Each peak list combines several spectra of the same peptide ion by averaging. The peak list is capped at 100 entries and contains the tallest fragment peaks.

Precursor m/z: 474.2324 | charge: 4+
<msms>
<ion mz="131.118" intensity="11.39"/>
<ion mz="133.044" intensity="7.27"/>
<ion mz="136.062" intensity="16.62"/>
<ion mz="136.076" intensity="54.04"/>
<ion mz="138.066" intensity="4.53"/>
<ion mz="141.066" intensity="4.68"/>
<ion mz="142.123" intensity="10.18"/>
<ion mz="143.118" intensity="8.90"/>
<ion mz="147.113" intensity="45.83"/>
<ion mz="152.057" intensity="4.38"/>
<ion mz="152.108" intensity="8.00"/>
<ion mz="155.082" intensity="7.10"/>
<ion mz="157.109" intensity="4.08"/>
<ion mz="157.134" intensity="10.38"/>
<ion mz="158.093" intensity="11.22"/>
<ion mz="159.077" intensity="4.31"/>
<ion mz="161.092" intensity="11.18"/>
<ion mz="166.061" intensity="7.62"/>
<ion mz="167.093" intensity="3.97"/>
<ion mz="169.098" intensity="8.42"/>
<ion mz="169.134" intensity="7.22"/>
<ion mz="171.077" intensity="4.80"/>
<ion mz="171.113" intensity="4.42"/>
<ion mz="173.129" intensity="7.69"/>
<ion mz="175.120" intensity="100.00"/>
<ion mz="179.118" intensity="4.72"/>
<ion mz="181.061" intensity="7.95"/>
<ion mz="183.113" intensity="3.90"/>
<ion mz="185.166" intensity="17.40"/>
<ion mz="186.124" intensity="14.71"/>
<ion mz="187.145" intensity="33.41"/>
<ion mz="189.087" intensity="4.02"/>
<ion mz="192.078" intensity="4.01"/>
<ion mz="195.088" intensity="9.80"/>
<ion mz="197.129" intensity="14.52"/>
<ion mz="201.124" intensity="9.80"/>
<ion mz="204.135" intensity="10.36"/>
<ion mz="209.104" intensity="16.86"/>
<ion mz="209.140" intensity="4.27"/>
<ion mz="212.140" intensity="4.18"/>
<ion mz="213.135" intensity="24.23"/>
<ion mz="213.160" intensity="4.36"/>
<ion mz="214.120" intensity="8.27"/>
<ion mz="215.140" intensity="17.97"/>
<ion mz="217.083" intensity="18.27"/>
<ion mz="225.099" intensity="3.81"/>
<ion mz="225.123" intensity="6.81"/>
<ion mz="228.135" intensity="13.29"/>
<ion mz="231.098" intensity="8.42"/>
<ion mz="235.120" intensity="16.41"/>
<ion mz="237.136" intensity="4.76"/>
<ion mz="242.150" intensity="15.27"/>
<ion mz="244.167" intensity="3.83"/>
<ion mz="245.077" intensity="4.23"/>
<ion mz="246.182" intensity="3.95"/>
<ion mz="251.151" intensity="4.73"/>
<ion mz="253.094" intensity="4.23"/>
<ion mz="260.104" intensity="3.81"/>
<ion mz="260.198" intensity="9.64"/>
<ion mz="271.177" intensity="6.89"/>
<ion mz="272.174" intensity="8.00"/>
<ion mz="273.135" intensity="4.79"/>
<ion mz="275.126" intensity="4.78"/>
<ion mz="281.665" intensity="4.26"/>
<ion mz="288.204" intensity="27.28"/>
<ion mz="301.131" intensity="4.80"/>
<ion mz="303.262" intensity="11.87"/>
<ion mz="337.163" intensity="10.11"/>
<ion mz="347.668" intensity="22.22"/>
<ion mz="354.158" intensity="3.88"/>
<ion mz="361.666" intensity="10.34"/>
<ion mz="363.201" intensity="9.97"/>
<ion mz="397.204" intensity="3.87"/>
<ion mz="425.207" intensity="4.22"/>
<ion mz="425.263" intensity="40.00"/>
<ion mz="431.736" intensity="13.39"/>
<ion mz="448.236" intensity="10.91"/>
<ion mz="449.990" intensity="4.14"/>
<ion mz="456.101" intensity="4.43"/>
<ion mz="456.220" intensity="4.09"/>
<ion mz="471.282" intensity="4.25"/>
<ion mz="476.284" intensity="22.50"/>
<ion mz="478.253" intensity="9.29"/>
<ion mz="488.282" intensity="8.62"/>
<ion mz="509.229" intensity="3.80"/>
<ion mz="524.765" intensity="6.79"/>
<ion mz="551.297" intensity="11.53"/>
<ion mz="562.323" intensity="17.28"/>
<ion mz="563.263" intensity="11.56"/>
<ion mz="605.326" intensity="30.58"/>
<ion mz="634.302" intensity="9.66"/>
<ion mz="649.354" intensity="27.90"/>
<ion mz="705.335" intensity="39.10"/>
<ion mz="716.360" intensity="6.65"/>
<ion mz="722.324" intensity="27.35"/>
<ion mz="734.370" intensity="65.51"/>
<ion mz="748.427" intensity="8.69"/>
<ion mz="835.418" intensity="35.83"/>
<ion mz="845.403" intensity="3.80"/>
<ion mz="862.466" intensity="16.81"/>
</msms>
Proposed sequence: DETRT(ph)HVINVSHHLR
Estimated confidence: 65%
Runners-up: DET(ph)RTHVINVSHHLR, probability 35%
These differ only in where the modification sits.
Annotation, taking the likeliest candidate:
175.120 y1 +R
288.204 y2 +L
425.263 y3 +H
213.135 y3++
562.323 y4 +H
281.665 y4++
649.354 y5 +S
748.427 y6 +V
862.466 y7 +N
431.736 y7++
488.282 y8++ +I
245.077 b2 +DE
157.109 y1-H2O
158.093 y1-NH3
271.177 y2-NH3
722.324 b6-H3PO4
361.666 b6-H3PO4++
524.765 b9-H3PO4++
217.083 a2

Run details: Organism of origin: Escherichia coli. Frag. method: HCD.